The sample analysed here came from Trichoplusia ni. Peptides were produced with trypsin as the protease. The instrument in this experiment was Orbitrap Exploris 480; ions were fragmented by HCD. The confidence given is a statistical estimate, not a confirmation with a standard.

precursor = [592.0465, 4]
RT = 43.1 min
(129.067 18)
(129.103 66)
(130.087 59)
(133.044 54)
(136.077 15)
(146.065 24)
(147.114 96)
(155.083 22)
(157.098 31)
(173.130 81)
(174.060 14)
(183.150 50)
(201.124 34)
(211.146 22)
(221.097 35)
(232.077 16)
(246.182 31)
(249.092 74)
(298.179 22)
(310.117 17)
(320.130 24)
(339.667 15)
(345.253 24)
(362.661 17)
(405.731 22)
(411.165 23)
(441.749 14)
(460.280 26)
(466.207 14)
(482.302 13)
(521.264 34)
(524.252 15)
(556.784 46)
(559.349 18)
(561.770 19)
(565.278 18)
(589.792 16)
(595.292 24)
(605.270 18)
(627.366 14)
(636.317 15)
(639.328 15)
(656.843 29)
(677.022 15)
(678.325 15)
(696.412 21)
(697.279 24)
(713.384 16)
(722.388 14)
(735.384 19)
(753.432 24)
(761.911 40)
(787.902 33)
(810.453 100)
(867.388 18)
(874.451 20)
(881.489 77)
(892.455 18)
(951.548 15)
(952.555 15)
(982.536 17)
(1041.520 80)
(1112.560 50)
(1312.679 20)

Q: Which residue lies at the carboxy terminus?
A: Residue: lysine (K).

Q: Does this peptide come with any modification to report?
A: Yes. Reportable: oxidation on M1 and carbamidomethylation on C14.

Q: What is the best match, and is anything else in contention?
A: M[+15.9949]TALGDHTPLSLAC[+57.0215]AGGHVDVVK
Match probability: 0.99

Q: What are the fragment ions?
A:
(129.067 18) [internal-AG]
(129.103 66) [y1-H2O]
(130.087 59) [y1-NH3]
(133.044 54) [immonium C(cam)]
(136.077 15) [?]
(146.065 24) [?]
(147.114 96) [y1]
(155.083 22) [?]
(157.098 31) [?]
(173.130 81) [y3^2]
(174.060 14) [?]
(183.150 50) [internal-PL-CO]
(201.124 34) [internal-LS]
(211.146 22) [internal-PL]
(221.097 35) [a2]
(232.077 16) [internal-AC[+57.0215]]
(246.182 31) [y2]
(249.092 74) [b2]
(298.179 22) [internal-PLS]
(310.117 17) [internal-GDH]
(320.130 24) [b3]
(339.667 15) [?]
(345.253 24) [y3]
(362.661 17) [b7-H2O^2]
(405.731 22) [y8^2]
(411.165 23) [internal-GDHT]
(441.749 14) [?]
(460.280 26) [y4]
(466.207 14) [?]
(482.302 13) [internal-PLSLA]
(521.264 34) [y10^2]
(524.252 15) [?]
(556.784 46) [y11^2]
(559.349 18) [y5]
(561.770 19) [b11-H2O^2]
(565.278 18) [?]
(589.792 16) [?]
(595.292 24) [?]
(605.270 18) [b6]
(627.366 14) [?]
(636.317 15) [?]
(639.328 15) [?]
(656.843 29) [y13^2]
(677.022 15) [?]
(678.325 15) [b7-CH4SO]
(696.412 21) [y6]
(697.279 24) [?]
(713.384 16) [y14^2]
(722.388 14) [?]
(735.384 19) [?]
(753.432 24) [y7]
(761.911 40) [y15^2]
(787.902 33) [?]
(810.453 100) [y8]
(867.388 18) [?]
(874.451 20) [?]
(881.489 77) [y9]
(892.455 18) [?]
(951.548 15) [?]
(952.555 15) [?]
(982.536 17) [?]
(1041.520 80) [y10]
(1112.560 50) [y11]
(1312.679 20) [y13]

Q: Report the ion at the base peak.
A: The ion at m/z 810.453 is y8, corresponding to the last 8 residues (GGHVDVVK), charge 1+.

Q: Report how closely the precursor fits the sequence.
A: The deviation from the calculated m/z of 592.0464 is +0.1 ppm.

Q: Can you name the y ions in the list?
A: y1, y2, y3, y4, y5, y6, y7, y8, y9, y10, y11, y13, y14 and y15.

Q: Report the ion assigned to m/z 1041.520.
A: m/z 1041.520 is labelled y10, which refers to the last 10 residues (CAGGHVDVVK), charge 1+.